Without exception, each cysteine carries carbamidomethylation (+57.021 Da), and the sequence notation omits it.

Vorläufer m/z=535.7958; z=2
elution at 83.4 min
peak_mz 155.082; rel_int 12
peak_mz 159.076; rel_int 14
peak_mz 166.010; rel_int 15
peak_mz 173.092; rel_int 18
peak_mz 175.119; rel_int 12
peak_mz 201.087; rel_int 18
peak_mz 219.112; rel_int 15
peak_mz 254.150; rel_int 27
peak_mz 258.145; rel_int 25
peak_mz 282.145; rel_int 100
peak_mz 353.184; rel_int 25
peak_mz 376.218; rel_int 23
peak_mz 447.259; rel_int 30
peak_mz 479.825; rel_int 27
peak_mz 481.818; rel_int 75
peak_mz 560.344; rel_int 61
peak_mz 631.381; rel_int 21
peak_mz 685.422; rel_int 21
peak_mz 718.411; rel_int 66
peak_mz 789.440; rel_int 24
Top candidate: [-17.0265]-QAVASAIATQK
Match probability: 0.99
Other possibilities: none in contention
Elemental formula: C46H79N13O16 | Theoretical neutral mass: 1069.5768 Da | Precursor error: +0.3 ppm | Share of listed intensity explained: 71% | Cleavages seen: 6 of 10 | Measured neutral mass: 1069.577 Da | Order taken from the database: Q1-V3, T9-K11
Fragment assignments: 376.218 y3, 447.259 y4, 560.344 y5, 631.381 y6, 718.411 y7, 789.440 y8, 282.145 b3, 353.184 b4, 258.145 y2-NH3, 155.082 a2, 254.150 a3, 159.076 AS internal, 173.092 AT internal

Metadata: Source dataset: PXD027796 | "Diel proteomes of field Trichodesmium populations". Sample details: organism: Trichodesmium; material: colonies of mixed morphology; setting: open ocean surface, subtropical Atlantic; extract: SDS protein extract, tryptic digest. Proteolysis was carried out with trypsin. Mass spectrometer used: Q Exactive HF.